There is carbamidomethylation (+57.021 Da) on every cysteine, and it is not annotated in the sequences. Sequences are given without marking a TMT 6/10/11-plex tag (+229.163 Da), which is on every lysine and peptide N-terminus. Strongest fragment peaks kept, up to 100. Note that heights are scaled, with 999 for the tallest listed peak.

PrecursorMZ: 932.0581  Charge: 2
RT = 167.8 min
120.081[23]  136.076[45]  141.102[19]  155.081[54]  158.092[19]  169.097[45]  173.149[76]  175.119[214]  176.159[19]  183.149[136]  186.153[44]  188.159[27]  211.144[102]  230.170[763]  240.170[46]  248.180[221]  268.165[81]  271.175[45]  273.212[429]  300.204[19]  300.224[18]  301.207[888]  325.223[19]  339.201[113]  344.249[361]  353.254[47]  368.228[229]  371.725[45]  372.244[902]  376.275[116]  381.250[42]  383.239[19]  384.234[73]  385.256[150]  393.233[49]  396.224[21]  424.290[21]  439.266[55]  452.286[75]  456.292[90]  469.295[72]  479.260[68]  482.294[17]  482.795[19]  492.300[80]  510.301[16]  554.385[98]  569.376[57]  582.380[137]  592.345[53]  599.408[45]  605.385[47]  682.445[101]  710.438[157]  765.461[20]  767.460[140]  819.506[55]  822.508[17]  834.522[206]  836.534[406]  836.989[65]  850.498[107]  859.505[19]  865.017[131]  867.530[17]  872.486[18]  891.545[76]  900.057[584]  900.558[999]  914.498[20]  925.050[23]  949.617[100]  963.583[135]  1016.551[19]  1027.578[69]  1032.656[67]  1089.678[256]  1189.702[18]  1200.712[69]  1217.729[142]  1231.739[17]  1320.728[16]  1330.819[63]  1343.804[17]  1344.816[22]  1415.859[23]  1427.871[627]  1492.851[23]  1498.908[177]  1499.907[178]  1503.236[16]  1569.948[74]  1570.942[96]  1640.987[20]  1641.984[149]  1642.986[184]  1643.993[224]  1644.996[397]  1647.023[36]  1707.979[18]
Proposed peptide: AAPLQGM[Oxidation]LPGLLAPLR, 99%
Formula: C82[13C]4H148N21[15N]O21S
Calculated monoisotopic mass: 1862.1015 Da
Mass error: +0.1 ppm
Explained intensity: 72%
Bond coverage: 12 of 15
Protein's organism: Homo sapiens
Residues whose order the peaks leave open: P9-L11, P14-L15
Peak labels:
900.558,precursor-CH4SO^2 M+1
372.244,b2
301.207,b1
230.170,intact tag
1427.871,y14-CH4SO
900.057,precursor-CH4SO^2
273.212,a1
836.534,y8
344.249,a2
1089.678,y11-CH4SO
368.228,y3-NH3
175.119,y1
1499.907,y15-CH4SO M+1
1498.908,y15-CH4SO
710.438,b5
385.256,y3
1217.729,y12-CH4SO
767.460,b6
582.380,b4
963.583,b8-CH4SO
339.201,int(PLQ)
850.498,b7-CH4SO
682.445,a5
949.617,y9
554.385,a4
456.292,y4
268.165,int(LPG)
452.286,int(PGLLA)
469.295,b3
1027.578,b8
1032.656,y10-CH4SO
1330.819,y13-CH4SO
569.376,y5
439.266,y4-NH3
819.506,y8-NH3
271.175,y2-NH3
381.250,int(LPGL)
396.224,int(PLQG)
914.498,b7
158.092,y1-NH3

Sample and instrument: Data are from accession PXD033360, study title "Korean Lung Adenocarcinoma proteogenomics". The sample was obtained from Homo sapiens. Recorded for this sample: material: lung tissue; clinical group: never-smoker lung adenocarcinoma without EGFR or ALK alteration; extract: tryptic peptides, high-pH reversed-phase fraction, global proteome; fraction: 21. Digest: trypsin. Measured on Q Exactive (HCD).